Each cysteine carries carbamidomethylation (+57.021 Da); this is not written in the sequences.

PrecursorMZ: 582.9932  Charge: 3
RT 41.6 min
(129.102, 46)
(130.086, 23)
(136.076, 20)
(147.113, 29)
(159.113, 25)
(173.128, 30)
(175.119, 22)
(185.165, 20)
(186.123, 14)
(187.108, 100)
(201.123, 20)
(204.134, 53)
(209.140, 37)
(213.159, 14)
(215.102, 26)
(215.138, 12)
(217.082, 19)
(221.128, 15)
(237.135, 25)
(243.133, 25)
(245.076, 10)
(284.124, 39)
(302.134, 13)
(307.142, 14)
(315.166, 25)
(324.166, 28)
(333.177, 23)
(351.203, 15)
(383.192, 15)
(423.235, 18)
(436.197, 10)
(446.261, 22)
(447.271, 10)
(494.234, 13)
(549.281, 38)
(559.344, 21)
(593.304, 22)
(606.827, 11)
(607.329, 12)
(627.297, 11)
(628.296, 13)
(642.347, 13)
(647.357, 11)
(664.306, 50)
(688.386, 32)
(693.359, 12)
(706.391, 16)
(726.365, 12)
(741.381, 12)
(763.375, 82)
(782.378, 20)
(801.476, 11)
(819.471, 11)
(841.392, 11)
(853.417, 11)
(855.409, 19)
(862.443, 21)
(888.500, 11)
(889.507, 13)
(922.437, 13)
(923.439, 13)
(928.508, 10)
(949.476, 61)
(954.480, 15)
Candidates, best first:
* HVEQVLLHQQALFGK (99%)
Modified residues: none; Chemical formula: C80H127N23O21; Calculated monoisotopic mass: 1745.9577 Da; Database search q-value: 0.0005; Observed mass: 1745.958 Da
Interpreted peaks: 147.113 -> y1, 204.134 -> y2, 351.203 -> y3, 928.508 -> y8, 237.135 -> b2, 494.234 -> b4, 593.304 -> b5, 706.391 -> b6, 819.471 -> b7, 606.827 -> b10++, 642.347 -> b11++, 129.102 -> y1-H2O, 130.086 -> y1-NH3, 186.123 -> y2-H2O, 187.108 -> y2-NH3, 209.140 -> a2, 607.329 -> b10++ isotope

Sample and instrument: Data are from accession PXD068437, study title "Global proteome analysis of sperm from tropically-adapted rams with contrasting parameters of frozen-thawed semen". The biological source of the sample is Ovis aries. Conditions of this sample: strain: hair sheep. Digestion of the proteins employed trypsin. Mass spectrometer: Q Exactive Plus.